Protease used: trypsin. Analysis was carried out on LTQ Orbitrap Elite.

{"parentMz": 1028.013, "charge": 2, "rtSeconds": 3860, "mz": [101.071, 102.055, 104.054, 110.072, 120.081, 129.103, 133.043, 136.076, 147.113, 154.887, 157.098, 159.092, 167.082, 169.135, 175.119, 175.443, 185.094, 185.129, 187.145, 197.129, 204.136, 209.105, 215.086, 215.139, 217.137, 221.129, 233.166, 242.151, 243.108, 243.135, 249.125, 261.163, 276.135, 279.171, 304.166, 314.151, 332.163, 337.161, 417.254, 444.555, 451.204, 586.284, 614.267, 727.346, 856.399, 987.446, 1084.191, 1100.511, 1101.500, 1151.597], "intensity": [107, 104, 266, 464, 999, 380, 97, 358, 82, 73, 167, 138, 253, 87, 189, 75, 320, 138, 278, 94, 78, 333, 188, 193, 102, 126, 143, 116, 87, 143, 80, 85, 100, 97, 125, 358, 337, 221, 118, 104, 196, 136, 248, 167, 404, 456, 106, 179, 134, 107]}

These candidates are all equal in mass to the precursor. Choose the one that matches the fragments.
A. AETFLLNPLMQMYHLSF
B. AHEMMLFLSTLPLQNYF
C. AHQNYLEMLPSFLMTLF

Result: C, AHQNYLEMLPSFLMTLF.

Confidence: confident
Annotation: {"immonium Q": 101.071, "immonium E": 102.055, "immonium M": 104.054, "immonium H": 110.072, "immonium F": 120.081, "immonium Y": 136.076, "PS-CO internal": 157.098, "PS-H2O internal": 167.082, "PS internal": 185.094, "TL-CO internal": 187.145, "TL-H2O internal": 197.129, "b2": 209.105, "TL internal": 215.139, "QN internal": 243.108, "LE internal": 243.135, "y2": 279.171, "PSF-H2O internal": 314.151, "PSF internal": 332.163, "b3": 337.161, "b4": 451.204, "b5": 614.267, "b6": 727.346, "b7": 856.399, "b8": 987.446, "b9": 1100.511}